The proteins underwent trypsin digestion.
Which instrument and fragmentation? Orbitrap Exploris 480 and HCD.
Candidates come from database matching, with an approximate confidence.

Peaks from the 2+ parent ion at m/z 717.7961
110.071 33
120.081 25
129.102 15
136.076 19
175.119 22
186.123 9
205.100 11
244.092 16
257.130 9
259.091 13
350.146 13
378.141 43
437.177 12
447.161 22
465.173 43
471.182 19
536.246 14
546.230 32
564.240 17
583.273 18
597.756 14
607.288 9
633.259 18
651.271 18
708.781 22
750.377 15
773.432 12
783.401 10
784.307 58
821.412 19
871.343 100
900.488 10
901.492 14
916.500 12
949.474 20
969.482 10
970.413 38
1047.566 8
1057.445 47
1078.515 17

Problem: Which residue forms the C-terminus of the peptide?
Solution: R, that is, arginine.

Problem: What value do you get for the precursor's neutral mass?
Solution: The value is 1433.578 Da, the product of (m/z − 1.00728) and 2.

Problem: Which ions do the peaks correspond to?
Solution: 871.343 -> y7 | 784.307 -> y6 | 1057.445 -> y9 | 465.173 -> b4 | 378.141 -> b3 | 970.413 -> y8 | 110.071 -> immonium H | 546.230 -> b5-H2O | 120.081 -> immonium F | 447.161 -> b4-H2O | 708.781 -> prec-H2O++ | 175.119 -> y1 | 471.182 -> y3 | 651.271 -> b6 | 633.259 -> b6-H2O | 564.240 -> b5 | 597.756 -> y10++ | 536.246 -> a5 | 350.146 -> a3 | 437.177 -> a4

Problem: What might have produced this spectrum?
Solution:
1) [Gln->pyro-Glu]-QEHSVSPTDFC[Methylthio]R (confidence 99%)

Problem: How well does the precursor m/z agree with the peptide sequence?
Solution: theoretical_mz=717.7925; error=+5.1 ppm.